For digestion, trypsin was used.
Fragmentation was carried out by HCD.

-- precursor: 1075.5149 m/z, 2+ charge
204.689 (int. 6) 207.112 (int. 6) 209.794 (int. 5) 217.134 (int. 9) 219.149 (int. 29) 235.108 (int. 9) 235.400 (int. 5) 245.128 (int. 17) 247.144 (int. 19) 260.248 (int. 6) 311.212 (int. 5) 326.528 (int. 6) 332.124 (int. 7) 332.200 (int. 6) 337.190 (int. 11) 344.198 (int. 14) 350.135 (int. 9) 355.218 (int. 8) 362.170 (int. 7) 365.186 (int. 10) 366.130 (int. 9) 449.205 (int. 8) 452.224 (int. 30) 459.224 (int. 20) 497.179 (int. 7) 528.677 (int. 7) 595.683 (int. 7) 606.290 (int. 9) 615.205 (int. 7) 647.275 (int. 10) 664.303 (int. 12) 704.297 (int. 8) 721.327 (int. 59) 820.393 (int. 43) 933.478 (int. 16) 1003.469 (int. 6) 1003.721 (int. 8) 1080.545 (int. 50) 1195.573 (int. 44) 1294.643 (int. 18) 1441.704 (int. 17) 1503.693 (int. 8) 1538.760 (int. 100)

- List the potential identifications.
  #1 VFSDYPFVDFIVGPDNYR | 99%

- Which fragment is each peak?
  int. FS-CO = 207.112; int. PF-CO = 217.134; a2 = 219.149; int. FS = 235.108; int. PF = 245.128; b2 = 247.144; int. FSD-H2O = 332.124; int. PFV = 344.198; int. FSD = 350.135; int. FVD = 362.170; int. SDY = 366.130; b4 = 449.205; y3 = 452.224; int. PFVD = 459.224; int. PFVDF = 606.290; y5-NH3 = 647.275; y5 = 664.303; y6-NH3 = 704.297; y6 = 721.327; y7 = 820.393; y8 = 933.478; y9 = 1080.545; y10 = 1195.573; y11 = 1294.643; y12 = 1441.704; y13 = 1538.760